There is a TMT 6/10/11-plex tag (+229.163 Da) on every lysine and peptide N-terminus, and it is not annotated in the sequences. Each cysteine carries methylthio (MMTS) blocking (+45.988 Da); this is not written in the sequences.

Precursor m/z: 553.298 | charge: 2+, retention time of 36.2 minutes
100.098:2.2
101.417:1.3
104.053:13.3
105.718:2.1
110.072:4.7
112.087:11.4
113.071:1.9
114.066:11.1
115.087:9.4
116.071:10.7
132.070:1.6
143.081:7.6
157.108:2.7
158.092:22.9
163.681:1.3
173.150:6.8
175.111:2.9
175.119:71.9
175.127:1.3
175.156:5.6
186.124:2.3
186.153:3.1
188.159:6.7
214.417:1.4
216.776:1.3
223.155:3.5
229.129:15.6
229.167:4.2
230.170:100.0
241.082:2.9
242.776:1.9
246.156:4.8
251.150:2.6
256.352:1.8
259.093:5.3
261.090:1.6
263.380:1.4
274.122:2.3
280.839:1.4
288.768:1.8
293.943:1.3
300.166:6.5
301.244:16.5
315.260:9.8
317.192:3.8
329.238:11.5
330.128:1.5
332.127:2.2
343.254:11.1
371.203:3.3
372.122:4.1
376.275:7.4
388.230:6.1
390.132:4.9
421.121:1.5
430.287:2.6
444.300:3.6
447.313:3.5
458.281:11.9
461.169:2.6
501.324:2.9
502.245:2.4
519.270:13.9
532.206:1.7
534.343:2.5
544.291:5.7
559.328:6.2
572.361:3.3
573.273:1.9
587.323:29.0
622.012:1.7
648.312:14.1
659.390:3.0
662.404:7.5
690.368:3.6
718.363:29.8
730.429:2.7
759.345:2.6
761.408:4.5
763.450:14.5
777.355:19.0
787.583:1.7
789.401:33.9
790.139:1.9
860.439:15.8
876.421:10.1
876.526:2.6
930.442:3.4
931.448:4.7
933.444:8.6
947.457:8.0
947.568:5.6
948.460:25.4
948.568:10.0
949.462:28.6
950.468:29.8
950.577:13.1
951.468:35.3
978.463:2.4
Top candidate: VEEMAAAR - 0.99
Molecular formula: C43[13C]4H81N12[15N]O15S
Theoretical neutral mass: 1104.5800 Da
Matched intensity: 59%
Bond coverage: 7 of 7
Source protein: Large ribosomal subunit protein eL20 (RPL18A, G1TTY7)
Location: 129-136
Precursor neutral mass: 1104.581 Da
Order not fixed by the main ion series: none
Fragment matches:
- 230.170: tag ion
- 175.119: y1
- 789.401: b5
- 718.363: b4
- 587.323: b3
- 158.092: y1-NH3
- 777.355: y7
- 301.244: a1
- 860.439: b6
- 229.129: y2-NH3
- 648.312: y6
- 519.270: y5
- 104.053: M immonium
- 458.281: b2
- 329.238: b1
- 112.087: R-NH3 immonium
- 115.087: AA-CO internal
- 143.081: AA internal
- 300.166: y3-NH3
- 559.328: a3
- 388.230: y4
- 544.291: precursor-H2O^2
- 259.093: EE internal
- 390.132: EEM internal
- 246.156: y2
- 761.408: a5
- 372.122: EEM-H2O internal
- 317.192: y3
- 690.368: a4
- 371.203: y4-NH3
- 241.082: EE-H2O internal
- 157.108: y1-H2O
- 461.169: EEMA internal
- 430.287: a2
- 759.345: y7-H2O
- 502.245: y5-NH3
- 274.122: MAA internal
- 332.127: EMA internal
- 261.090: EM internal

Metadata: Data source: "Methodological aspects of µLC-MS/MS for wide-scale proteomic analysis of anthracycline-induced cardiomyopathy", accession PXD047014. Sample origin: Oryctolagus cuniculus. Recorded for this sample: strain: New Zealand White; material: left ventricular myocardium; tmt channels: daunorubicin-treated and saline control, 3 animals each. Enzyme: trypsin. The measurements used Q Exactive as the mass spectrometer and HCD for fragmentation.